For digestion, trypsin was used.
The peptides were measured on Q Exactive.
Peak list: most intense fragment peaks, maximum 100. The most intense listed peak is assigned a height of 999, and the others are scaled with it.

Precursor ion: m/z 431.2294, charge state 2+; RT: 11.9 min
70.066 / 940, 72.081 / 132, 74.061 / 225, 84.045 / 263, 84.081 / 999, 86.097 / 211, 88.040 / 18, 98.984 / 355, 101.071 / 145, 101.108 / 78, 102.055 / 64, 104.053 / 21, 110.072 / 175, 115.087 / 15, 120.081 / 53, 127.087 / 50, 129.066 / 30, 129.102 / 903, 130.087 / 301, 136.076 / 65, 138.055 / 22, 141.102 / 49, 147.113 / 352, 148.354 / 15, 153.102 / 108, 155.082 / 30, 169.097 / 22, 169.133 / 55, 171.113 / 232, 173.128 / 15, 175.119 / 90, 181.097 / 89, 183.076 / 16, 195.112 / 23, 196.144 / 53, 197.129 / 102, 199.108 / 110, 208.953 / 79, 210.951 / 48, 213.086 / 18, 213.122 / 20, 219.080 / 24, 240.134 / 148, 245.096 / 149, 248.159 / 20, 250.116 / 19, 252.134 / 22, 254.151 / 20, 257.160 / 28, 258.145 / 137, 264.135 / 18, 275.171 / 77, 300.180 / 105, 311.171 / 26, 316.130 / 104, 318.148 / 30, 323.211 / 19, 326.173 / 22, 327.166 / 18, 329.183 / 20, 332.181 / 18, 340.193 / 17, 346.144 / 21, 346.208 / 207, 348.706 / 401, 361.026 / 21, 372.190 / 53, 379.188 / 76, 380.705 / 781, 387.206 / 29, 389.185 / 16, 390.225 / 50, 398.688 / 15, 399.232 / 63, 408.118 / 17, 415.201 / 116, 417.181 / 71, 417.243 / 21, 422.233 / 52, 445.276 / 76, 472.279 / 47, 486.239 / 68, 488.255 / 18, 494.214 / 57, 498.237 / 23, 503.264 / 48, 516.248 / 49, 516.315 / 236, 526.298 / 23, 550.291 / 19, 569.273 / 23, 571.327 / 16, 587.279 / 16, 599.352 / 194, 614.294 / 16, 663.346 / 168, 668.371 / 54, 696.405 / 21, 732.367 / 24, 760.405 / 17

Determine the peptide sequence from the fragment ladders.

The precursor's neutral mass is 860.444 Da, given m/z 431.2294 and charge 2+.

Reading from the C-terminal end, the y series starts at water plus a proton (19.018):
y1 147.113: +128.095 = K
y2 275.171: +128.058 = Q
y3 346.208: +71.037 = A
y4 445.276: +99.068 = V
y5 516.315: +71.039 = A
y6 663.346: +147.031 = M(+15.99)
y7 760.405: +97.059 = P
From the final y ion to the whole peptide (MH+): 101.05 = T

b series, N-terminal end first, starting from the mass of a proton (1.007):
b2 199.108: +198.101 = a gap, perhaps P + T
b3 346.144: +147.036 = M(+15.99)
b4 417.181: +71.037 = A
b5 516.248: +99.067 = V
b6 587.279: +71.031 = A
Final b -> MH+ less water: 256.16 = a gap, perhaps K + Q

Spectrum assigned to TPM[+15.9949]AVAQK (calc. 860.443 Da).

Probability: 99%
Fragment ions: 70.066 [imm. P], 72.081 [imm. V], 74.061 [a1], 84.045 [imm. Q-NH3], 84.081 [imm. K-NH3], 101.071 [imm. Q], 101.108 [imm. K], 104.053 [imm. M], 129.102 [y1-H2O], 130.087 [y1-NH3], 147.113 [y1], 171.113 [a2], 181.097 [b2-H2O], 199.108 [b2], 219.080 [internal M[+15.9949]A], 245.096 [internal PM[+15.9949]], 257.160 [y2-H2O], 258.145 [y2-NH3], 275.171 [y2], 300.180 [y6-CH4SO(2+)], 316.130 [internal PM[+15.9949]A], 318.148 [a3], 329.183 [y3-NH3], 332.181 [y6(2+)], 346.144 [b3], 346.208 [y3], 348.706 [y7-CH4SO(2+)], 372.190 [y7-NH3(2+)], 380.705 [y7(2+)], 389.185 [a4], 399.232 [precursor-CH4SO(2+)], 415.201 [internal PM[+15.9949]AV], 417.181 [b4], 445.276 [y4], 486.239 [internal PM[+15.9949]AVA], 488.255 [a5], 498.237 [b5-H2O], 516.248 [b5], 516.315 [y5], 569.273 [b6-H2O], 587.279 [b6], 599.352 [y6-CH4SO], 614.294 [internal PM[+15.9949]AVAQ], 663.346 [y6], 696.405 [y7-CH4SO], 760.405 [y7]